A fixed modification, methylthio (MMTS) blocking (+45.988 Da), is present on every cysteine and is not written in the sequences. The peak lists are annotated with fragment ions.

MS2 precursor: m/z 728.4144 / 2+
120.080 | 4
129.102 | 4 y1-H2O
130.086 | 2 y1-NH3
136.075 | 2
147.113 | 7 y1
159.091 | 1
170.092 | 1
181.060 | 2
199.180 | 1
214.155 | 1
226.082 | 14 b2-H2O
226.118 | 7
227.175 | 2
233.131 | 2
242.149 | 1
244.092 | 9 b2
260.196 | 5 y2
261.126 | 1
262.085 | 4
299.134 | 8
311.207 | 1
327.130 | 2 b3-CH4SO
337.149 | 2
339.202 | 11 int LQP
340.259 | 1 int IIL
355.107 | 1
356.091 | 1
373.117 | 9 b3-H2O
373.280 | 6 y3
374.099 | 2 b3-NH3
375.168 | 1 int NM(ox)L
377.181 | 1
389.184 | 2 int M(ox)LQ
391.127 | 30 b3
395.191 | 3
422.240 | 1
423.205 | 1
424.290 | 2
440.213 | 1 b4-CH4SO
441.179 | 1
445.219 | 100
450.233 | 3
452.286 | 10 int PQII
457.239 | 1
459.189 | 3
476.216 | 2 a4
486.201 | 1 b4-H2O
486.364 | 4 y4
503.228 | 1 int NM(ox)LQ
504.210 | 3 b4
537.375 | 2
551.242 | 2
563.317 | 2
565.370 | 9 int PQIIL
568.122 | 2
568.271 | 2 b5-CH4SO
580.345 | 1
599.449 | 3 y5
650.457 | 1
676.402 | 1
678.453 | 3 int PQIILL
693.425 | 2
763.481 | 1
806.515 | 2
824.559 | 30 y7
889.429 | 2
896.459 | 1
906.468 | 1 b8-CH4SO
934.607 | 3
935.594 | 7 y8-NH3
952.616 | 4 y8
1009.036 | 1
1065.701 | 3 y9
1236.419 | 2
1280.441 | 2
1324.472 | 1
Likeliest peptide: (ac)-SNM(ox)LQPQIILLK
Match probability: 99%
PTMs: acetylation on the N-terminus and oxidation on M3
Elemental formula: C65H114N16O19S
Monoisotopic mass: 1454.8167 Da
Error: -1.7 ppm
Matched intensity: 50%
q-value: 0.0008
Precursor neutral mass: 1454.814 Da

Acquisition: Origin (species): Marchantia polymorpha. Enzymatic digestion was performed using trypsin. Fragmentation by HCD; spectra measured on Orbitrap Exploris 480.